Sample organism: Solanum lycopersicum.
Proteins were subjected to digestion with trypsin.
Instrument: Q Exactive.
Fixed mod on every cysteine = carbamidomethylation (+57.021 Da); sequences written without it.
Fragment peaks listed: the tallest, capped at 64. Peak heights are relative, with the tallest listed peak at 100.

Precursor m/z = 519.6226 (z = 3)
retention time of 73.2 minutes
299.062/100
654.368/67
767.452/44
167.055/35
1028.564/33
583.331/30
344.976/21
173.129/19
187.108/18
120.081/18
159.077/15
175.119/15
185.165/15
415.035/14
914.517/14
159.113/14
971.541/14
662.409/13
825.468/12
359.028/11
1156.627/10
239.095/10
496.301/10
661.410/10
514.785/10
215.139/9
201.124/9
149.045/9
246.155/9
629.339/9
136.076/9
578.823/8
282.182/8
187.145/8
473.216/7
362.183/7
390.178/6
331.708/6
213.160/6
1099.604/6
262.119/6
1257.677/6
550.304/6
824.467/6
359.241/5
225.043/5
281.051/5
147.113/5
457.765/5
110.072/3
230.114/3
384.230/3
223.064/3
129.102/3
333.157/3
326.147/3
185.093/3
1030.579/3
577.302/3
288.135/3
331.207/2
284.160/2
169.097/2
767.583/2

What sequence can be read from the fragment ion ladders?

Precursor m/z 519.6226 at 3+ works out to 1555.846 Da neutral mass.

From the C-terminus, the y series, with water plus one proton (19.018) as its origin:
y1 175.119: +156.101 = R
y2 246.155: +71.036 = A
y3 359.241: +113.086 = L/I
y4 496.301: +137.060 = H
y5 583.331: +87.030 = S
y6 654.368: +71.037 = A
y7 767.452: +113.084 = L/I
y8 914.517: +147.065 = F
y9 971.541: +57.024 = G
y10 1028.564: +57.023 = G
y11 1099.604: +71.040 = A
y12 1156.627: +57.023 = G
y13 1257.677: +101.050 = T
Last y ion to whole peptide (MH+): 299.18 = possibly L/I + W

Partial sequence: (299.18 Da)TGAGGFLASHLAR. Each L may be isoleucine.

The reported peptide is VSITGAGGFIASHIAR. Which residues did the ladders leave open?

299.18: VSI, 299.185 by calculation
The peptide's calculated mass is 1555.847 Da.

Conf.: 99%
Fragment annotation:
110.072  H immonium
120.081  F immonium
159.077  internal TG
159.113  a2
169.097  b2-H2O
173.129  internal SI-CO
175.119  y1
187.108  b2
187.145  internal IT-CO
201.124  internal SI
215.139  internal IT
230.114  internal TGA
246.155  y2
262.119  internal GGF
282.182  b3-H2O
333.157  internal AGGF
359.241  y3
384.230  y7^2
457.765  y8^2
496.301  y4
514.785  y10^2
550.304  y11^2
583.331  y5
629.339  y13^2
654.368  y6
767.452  y7
914.517  y8
971.541  y9
1028.564  y10
1099.604  y11
1156.627  y12
1257.677  y13